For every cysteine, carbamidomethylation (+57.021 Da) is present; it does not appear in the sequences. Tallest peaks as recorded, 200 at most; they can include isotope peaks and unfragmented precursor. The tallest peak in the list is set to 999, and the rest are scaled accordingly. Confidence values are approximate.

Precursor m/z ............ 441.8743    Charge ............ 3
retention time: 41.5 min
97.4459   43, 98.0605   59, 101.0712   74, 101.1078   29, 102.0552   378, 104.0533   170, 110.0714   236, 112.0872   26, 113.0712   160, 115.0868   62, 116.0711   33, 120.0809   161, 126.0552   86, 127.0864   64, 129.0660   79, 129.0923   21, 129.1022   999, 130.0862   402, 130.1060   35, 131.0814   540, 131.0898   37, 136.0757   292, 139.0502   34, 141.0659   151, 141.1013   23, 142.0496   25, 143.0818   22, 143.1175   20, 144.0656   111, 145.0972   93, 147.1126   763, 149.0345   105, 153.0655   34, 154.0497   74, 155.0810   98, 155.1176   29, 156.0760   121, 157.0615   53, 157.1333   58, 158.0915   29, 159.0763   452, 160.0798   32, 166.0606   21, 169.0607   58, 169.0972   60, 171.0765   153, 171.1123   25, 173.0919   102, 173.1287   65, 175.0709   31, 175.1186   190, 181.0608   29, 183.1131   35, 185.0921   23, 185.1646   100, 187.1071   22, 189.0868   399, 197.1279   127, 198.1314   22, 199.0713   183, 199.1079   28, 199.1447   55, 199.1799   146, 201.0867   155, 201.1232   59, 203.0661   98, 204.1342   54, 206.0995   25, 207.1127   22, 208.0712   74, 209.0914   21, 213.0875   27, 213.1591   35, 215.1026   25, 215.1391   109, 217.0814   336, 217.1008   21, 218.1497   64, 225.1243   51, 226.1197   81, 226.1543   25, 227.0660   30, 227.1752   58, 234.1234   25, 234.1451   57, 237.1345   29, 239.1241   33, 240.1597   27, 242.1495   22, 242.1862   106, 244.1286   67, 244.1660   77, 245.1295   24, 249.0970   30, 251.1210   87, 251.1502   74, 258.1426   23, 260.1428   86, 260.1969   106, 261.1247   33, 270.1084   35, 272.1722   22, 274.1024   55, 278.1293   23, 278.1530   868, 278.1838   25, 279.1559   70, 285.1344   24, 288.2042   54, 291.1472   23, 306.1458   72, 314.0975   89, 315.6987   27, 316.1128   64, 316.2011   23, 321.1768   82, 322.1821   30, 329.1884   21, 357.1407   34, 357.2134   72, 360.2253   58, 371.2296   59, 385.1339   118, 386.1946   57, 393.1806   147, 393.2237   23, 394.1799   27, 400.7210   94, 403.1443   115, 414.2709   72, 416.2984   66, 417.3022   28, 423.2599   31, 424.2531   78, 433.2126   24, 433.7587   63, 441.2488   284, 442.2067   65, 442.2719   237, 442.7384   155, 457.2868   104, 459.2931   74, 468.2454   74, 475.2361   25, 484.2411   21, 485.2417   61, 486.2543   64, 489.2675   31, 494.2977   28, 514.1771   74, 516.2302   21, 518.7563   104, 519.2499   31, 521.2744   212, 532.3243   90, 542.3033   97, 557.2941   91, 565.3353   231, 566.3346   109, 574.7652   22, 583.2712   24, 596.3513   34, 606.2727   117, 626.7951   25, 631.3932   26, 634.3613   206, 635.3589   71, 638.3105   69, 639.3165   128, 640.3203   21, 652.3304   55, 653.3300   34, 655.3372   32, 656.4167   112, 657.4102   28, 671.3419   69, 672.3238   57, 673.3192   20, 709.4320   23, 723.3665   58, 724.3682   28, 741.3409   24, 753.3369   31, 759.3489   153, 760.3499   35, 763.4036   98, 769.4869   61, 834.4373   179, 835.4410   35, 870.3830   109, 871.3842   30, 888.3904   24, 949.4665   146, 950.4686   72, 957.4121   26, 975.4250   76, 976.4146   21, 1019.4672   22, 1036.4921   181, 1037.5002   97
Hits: {"ASESDAEIKDMK": "99%"}
Elemental formula: C53H90N14O23S | Precursor error: -1.0 ppm | Cleavages seen: 11 of 11 | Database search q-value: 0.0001 | Protein: Cytospin-B (Specc1, Q5SXY1) | Precursor neutral mass: 1322.601 Da | Order not shown by the fragments: none
Annotated peaks: 147.1126 (y1); 278.1530 (y2); 393.1806 (y3); 521.2744 (y4); 634.3613 (y5); 763.4036 (y6); 834.4373 (y7); 949.4665 (y8); 475.2361 (y8^2+); 1036.4921 (y9); 518.7563 (y9^2+); 583.2712 (y10^2+); 626.7951 (y11^2+); 159.0763 (b2); 129.1022 (y1-18); 130.0862 (y1-17); 260.1428 (y2-18); 261.1247 (y2-17); 1019.4672 (y9-17); 574.7652 (y10-17^2+); 141.0659 (b2-18); 270.1084 (b3-18); 357.1407 (b4-18); 131.0814 (a2); 274.1024 (int SDA); 316.1128 (int DAE); 357.2134 (int IKD); 371.2296 (int EIK); 403.1443 (int ESDA); 486.2543 (int EIKD); 101.1078 (K immonium); 102.0552 (E immonium); 104.0533 (M immonium); 130.1060 (y1-18 iso1); 131.0898 (y1-17 iso1); 160.0798 (b2 iso1); 279.1559 (y2 iso1); 394.1799 (y3 iso1); 635.3589 (y5 iso1); 835.4410 (y7 iso1); 950.4686 (y8 iso1); 1037.5002 (y9 iso1)

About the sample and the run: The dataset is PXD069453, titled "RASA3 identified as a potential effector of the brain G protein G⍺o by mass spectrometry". Origin (species): Mus musculus. Sample conditions: material: whole brain lysate immunoprecipitate; treatment: anti-Gαo IP, GTPγS; dose: 100 µM nucleotide; extract: gel plug in-gel tryptic digest. Proteolysis: trypsin. Which instrument and fragmentation? Q Exactive Plus and HCD.